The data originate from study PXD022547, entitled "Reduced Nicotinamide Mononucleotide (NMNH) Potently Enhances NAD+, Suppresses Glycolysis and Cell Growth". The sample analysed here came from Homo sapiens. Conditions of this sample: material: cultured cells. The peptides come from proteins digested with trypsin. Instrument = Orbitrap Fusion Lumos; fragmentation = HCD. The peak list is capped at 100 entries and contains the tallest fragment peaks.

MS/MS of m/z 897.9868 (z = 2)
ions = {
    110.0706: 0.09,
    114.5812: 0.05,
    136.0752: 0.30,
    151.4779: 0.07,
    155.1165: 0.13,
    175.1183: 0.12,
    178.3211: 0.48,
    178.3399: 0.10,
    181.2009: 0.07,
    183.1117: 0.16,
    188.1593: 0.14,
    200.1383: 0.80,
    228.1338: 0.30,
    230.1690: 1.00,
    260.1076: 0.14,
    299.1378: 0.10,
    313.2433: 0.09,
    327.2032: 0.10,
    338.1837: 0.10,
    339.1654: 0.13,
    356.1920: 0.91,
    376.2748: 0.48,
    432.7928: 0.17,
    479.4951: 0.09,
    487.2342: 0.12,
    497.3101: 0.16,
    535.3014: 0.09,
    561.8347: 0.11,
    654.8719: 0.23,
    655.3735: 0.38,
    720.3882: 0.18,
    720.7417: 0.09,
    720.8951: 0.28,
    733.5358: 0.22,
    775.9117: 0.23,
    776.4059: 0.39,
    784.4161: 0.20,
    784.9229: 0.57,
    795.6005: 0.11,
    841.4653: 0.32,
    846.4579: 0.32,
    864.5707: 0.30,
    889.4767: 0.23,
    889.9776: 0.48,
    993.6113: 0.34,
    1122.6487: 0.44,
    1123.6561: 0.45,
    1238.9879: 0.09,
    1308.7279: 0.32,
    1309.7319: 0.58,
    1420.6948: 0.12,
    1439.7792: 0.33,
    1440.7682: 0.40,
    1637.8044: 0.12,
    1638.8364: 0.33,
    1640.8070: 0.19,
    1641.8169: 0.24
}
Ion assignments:
| m/z | ion |
|---|---|
| 376.2748 | y1 +K[+229.1629] |
| 733.5358 | y2 +K[+229.1629] |
| 864.5707 | y3 +M |
| 993.6113 | y4 +E |
| 1122.6487 | y5 +E |
| 561.8347 | y5^2 |
| 1308.7279 | y6 +W |
| 654.8719 | y6^2 |
| 1439.7792 | y7 +M |
| 720.3882 | y7^2 |
| 784.4161 | y8^2 +Q |
| 228.1338 | b2 +NL |
| 356.1920 | b3 +Q |
| 487.2342 | b4 +M |
| 775.9117 | y8-17^2 |
| 338.1837 | b3-18 |
| 339.1654 | b3-17 |
| 200.1383 | a2 |
| 889.4767 | precursor-17^2 |
| 230.1690 | intact tag |
| 720.8951 | y7^2 isotope |
| 889.9776 | precursor-17^2 isotope |
| 1123.6561 | y5 isotope |
Proposed sequence: NLQMWEEMK[+229.1629]K[+229.1629]
Probability: 0.99
Monoisotopic mass: 1793.9574 Da
Error: +0.9 ppm
Explained intensity: 54%